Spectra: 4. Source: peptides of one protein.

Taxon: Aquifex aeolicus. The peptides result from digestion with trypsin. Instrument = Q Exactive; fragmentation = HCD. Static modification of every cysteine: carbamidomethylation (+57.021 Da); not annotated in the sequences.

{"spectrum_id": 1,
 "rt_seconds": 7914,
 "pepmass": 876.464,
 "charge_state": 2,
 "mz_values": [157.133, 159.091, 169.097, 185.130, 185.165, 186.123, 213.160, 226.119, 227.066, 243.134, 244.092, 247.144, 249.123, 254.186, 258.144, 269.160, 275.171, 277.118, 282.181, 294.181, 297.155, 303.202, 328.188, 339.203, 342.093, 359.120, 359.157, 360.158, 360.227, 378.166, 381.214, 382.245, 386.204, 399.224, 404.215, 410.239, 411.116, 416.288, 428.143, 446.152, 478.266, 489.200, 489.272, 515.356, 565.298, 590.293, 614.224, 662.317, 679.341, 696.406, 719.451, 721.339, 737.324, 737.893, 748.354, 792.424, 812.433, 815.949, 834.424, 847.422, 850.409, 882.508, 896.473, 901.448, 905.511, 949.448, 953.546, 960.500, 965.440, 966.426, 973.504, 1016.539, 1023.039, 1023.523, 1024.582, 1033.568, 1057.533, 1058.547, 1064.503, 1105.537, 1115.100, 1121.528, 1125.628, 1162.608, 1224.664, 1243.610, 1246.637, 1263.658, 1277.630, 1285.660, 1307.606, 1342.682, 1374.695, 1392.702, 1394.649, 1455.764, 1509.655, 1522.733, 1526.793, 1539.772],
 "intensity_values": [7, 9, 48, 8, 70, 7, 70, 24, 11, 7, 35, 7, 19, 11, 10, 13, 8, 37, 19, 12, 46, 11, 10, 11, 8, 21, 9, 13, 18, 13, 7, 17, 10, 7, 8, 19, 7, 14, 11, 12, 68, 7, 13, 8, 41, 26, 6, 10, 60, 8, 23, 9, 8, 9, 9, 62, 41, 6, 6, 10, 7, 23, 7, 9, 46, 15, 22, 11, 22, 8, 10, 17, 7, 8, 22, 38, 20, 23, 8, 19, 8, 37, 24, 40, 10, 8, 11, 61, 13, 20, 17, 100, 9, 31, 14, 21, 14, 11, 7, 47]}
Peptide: IVFETEQLLNSPSFK
Est. probability: 0.99
Peak identities: 185.165 a2; 213.160 b2; 294.181 y2; 359.157 int. TEQ; 360.158 int. FET-H2O; 360.227 b3; 378.166 int. FET; 381.214 y3; 478.266 y4; 489.272 b4; 565.298 y5; 662.317 y6-NH3; 679.341 y6; 792.424 y7; 847.422 b7; 905.511 y8; 960.500 b8; 1016.539 y9-NH3; 1033.568 y9; 1162.608 y10; 1246.637 y11-NH3; 1263.658 y11; 1374.695 y12-H2O; 1392.702 y12; 1522.733 y13-NH3; 1539.772 y13
Another precursor seems to contribute: DQDSWGVDLM[Oxidation]WEQK [z=2] - 244.092 b2; 275.171 y2; 359.120 b3; 404.215 y3; 446.152 b4; 590.293 y4; 737.324 y5; 850.409 y6; 965.440 y7; 1064.503 y8; 1121.528 y9; 1307.606 y10; 1394.649 y11

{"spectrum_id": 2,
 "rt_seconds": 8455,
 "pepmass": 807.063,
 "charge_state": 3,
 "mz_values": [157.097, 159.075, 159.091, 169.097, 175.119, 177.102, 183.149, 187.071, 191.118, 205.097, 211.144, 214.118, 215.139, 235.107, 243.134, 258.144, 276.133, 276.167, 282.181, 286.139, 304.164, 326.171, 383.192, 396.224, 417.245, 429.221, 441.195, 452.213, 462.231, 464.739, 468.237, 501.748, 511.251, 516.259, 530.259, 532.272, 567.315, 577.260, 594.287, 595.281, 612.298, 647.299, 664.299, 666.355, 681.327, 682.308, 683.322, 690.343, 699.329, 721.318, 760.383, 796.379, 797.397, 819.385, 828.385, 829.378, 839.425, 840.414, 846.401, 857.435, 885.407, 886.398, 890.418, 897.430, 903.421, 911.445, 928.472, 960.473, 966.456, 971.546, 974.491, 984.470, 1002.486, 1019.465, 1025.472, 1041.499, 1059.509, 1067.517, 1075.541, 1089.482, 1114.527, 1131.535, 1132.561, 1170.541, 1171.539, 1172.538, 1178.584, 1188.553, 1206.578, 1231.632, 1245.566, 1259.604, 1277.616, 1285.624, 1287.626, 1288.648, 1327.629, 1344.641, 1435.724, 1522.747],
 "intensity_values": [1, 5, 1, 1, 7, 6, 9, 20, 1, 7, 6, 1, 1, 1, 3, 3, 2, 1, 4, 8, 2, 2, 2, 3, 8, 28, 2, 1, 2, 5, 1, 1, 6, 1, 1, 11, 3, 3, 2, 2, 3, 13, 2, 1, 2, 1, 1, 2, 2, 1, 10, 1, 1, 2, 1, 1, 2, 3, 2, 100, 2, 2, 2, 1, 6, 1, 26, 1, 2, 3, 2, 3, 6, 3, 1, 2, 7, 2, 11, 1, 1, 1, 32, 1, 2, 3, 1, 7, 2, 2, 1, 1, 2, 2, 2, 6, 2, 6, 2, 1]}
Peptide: GEVPLANDTSFGVGFAPLDDLER
Est. probability: 0.99
Peak identities: 157.097 int. GV; 159.075 a2; 169.097 int. AP; 175.119 y1; 177.102 int. FG-CO; 183.149 int. PL-CO; 187.071 b2; 205.097 int. FG; 211.144 int. PL; 214.118 int. GVG; 215.139 int. LE-CO; 235.107 int. SF; 243.134 int. LE; 258.144 a3; 276.133 int. GFA; 282.181 int. PLA; 286.139 b3; 304.164 y2; 326.171 int. EVP; 383.192 b4; 396.224 int. PLAN; 417.245 y3; 429.221 y7++; 441.195 int. PLDD; 464.739 y8++; 511.251 int. PLAND; 532.272 y4; 567.315 b6; 612.298 int. PLANDT; 647.299 y5; 683.322 int. PLDDLE; 760.383 y6; 796.379 b8; 839.425 y7-H2O; 840.414 y7-NH3; 857.435 y7; 897.430 b9; 911.445 y8-NH3; 928.472 y8; 966.456 b10-H2O; 984.470 b10; 1067.517 y20++; 1075.541 y9; 1131.535 b11; 1132.561 y10; 1170.541 b12-H2O; 1188.553 b12; 1231.632 y11; 1287.626 b13; 1288.648 y12; 1344.641 b14; 1435.724 y13; 1522.747 y14

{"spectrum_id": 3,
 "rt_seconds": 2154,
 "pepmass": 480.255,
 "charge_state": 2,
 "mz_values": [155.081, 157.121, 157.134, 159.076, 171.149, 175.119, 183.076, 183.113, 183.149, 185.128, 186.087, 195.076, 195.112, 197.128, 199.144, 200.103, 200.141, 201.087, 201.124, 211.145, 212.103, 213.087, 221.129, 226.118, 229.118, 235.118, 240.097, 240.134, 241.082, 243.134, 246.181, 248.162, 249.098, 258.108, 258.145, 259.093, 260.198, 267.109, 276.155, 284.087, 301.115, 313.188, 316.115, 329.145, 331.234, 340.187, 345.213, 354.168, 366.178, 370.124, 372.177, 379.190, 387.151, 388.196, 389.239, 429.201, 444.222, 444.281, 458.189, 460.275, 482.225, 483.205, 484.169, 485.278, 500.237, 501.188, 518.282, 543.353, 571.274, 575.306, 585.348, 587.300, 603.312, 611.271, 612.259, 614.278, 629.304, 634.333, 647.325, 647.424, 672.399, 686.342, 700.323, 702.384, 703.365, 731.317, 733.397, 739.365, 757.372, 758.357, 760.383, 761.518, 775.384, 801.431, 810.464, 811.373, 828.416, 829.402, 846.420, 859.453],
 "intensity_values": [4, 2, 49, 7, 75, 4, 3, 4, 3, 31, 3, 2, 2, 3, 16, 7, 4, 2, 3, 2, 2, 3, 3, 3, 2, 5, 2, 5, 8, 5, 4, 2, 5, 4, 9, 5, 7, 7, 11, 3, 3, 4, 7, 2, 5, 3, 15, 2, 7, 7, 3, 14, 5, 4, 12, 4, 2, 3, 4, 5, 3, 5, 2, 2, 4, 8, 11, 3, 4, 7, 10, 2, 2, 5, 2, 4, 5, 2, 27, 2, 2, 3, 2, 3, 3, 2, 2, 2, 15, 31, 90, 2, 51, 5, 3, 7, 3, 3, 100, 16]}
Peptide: IAQEELEK
Est. probability: 0.99
Peak identities: 157.134 a2; 185.128 b2; 200.103 int. AQ; 240.097 int. QE-H2O; 241.082 int. EE-H2O; 243.134 int. EL; 258.108 int. QE; 258.145 y2-H2O; 259.093 int. EE; 276.155 y2; 313.188 b3; 329.145 int. AQE; 354.168 int. EEL-H2O; 372.177 int. EEL; 379.190 y6-H2O++; 387.151 int. QEE; 388.196 y6++; 389.239 y3; 458.189 int. AQEE; 500.237 int. QEEL; 518.282 y4; 571.274 b5; 647.325 y5; 757.372 y6-H2O; 758.357 y6-NH3; 775.384 y6; 828.416 y7-H2O; 846.420 y7

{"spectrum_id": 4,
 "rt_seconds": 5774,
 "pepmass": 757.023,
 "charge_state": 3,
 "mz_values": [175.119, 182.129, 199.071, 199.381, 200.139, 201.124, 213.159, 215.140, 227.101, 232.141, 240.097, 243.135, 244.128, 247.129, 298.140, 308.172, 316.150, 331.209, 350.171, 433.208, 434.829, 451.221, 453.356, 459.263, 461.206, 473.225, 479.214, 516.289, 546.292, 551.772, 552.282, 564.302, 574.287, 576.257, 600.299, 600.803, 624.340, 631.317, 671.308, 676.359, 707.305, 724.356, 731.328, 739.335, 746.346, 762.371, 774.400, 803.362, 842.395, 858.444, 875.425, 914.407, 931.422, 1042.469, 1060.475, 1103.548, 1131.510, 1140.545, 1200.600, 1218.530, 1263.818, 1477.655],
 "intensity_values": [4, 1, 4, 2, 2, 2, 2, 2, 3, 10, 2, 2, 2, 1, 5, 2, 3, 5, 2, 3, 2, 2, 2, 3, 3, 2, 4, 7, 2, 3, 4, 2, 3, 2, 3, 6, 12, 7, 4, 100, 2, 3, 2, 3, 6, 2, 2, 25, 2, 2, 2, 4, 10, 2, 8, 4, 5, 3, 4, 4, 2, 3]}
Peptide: ESVYITVTGTSAEQGDDGQVGR
Est. probability: 0.99
Peak identities: 175.119 y1; 199.071 b2-H2O; 232.141 y2; 298.140 b3-H2O; 316.150 b3; 331.209 y3; 350.171 int. SVY; 451.221 a4; 459.263 y4; 461.206 b4-H2O; 479.214 b4; 516.289 y5; 574.287 b5-H2O; 631.317 y6; 739.335 y15++; 746.346 y7; 774.400 b7-H2O; 803.362 y8; 931.422 y9; 1060.475 y10; 1131.510 y11; 1218.530 y12; 1477.655 y15

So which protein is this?
Probable S-adenosylmethionine synthase (mat, O67275).

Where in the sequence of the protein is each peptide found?
GEVPLANDTSFGVGFAPLDDLER (152-174), IVFETEQLLNSPSFK (175-189), ESVYITVTGTSAEQGDDGQVGR (265-286), IAQEELEK (377-384).

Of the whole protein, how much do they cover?
Coverage = 68/400 residues = 17%.